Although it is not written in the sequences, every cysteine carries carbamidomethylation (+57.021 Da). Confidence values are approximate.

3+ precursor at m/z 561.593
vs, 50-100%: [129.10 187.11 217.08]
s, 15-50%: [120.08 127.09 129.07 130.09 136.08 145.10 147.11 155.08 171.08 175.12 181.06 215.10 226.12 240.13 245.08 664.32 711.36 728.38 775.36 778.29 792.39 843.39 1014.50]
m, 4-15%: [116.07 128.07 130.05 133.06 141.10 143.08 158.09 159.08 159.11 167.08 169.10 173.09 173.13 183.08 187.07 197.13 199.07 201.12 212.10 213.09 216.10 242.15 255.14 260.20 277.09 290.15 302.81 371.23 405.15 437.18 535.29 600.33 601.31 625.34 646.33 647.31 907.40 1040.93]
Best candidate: DEEKM(+15.99)ELQEM(+15.99)QLK, weak; alternatively DEEKM(+15.99)EIQEM(+15.99)QLK, weak
The sequence fits with Ile and with Leu.
Measured neutral mass: 1681.757 Da
What each peak is (top candidate): 129.10 y1-H2O; 217.08 a2; 147.11 y1; 130.09 y1-NH3; 792.39 y6; 245.08 b2; 778.29 b6; 775.36 y6-NH3; 600.33 y5-CH4SO; 535.29 y4; 260.20 y2; 646.33 y5-H2O; 371.23 y3-NH3; 647.31 y5-NH3; 405.15 int(QEM(+15.99))

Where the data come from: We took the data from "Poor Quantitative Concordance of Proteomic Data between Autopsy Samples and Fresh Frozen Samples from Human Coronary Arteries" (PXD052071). The biological material was derived from Homo sapiens. The sample: material: left anterior descending coronary artery, proximal segment. Digestion of the proteins employed trypsin. For these measurements the instrument was Q Exactive HF and fragmentation was done by HCD.